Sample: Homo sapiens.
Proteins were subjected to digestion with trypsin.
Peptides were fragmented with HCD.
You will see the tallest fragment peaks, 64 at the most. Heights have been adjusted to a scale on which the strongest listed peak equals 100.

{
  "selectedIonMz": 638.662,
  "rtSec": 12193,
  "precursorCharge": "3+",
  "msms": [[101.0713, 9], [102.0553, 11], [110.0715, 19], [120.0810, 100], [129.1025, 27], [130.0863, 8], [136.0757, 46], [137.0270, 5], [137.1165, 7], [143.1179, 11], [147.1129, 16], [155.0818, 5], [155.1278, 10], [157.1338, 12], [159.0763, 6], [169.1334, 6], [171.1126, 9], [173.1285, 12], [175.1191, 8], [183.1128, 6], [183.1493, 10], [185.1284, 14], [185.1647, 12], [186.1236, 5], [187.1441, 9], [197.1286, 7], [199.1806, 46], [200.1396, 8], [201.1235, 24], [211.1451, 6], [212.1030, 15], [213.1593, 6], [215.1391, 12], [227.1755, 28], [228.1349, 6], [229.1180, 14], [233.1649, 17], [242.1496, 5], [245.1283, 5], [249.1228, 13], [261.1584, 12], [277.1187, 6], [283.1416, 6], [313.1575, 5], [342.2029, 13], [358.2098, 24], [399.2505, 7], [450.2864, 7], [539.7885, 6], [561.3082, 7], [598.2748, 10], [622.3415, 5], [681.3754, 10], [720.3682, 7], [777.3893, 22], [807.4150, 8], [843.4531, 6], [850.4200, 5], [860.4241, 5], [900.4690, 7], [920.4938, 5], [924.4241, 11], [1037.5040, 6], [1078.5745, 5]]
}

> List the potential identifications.
* ILDLSSTFLM[Oxidation]GTNFPNK, probability 99%

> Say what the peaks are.
120.0810 = immonium F, 129.1025 = y1-H2O+, 130.0863 = y1-NH3+, 147.1129 = y1+, 199.1806 = a2+, 227.1755 = b2+, 261.1584 = y2+, 342.2029 = b3+, 358.2098 = y3+, 720.3682 = y6+, 777.3893 = y7+, 860.4241 = y8-CH4SO+, 924.4241 = y8+, 1037.5040 = y9+

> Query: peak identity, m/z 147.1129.
What appears at m/z 147.1129 is y1+, namely the last residue (K), charge 1+.

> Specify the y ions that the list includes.
y1, y2, y3, y6, y7, y8 and y9.

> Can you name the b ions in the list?
b2 and b3.